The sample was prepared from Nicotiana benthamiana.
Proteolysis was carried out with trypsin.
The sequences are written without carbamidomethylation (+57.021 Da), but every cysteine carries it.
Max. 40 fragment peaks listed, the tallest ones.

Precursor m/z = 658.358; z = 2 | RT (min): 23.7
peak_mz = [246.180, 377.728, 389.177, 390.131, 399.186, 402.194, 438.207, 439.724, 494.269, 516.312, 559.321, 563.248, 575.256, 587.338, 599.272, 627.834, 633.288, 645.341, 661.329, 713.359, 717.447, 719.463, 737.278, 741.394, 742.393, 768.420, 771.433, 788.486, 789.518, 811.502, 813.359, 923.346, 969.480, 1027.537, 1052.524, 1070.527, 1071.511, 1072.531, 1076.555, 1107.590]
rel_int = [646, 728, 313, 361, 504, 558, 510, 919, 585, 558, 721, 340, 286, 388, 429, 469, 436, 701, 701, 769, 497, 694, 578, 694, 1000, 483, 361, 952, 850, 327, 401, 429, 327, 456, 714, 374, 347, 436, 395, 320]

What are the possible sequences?
[-17.0265]-QSSLEALKETVK (very strong)

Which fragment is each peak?
ion	m/z
y2	246.180
b4	399.186
y10++	559.321
y5-NH3	587.338
b6	599.272
y6	717.447
y7	788.486
b9	969.480
b10-H2O	1052.524
b10	1070.527

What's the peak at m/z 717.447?
Ion y6 is the peak at m/z 717.447: the last 6 residues (LKETVK), charge 1+.

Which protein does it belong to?
Uncharacterized protein LOC104230414 (LOC104230414, A0A1U7X4X5, Nicotiana sylvestris), residues 493 to 504 (shared; other genes: 1).

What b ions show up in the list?
b4, b6, b9 and b10.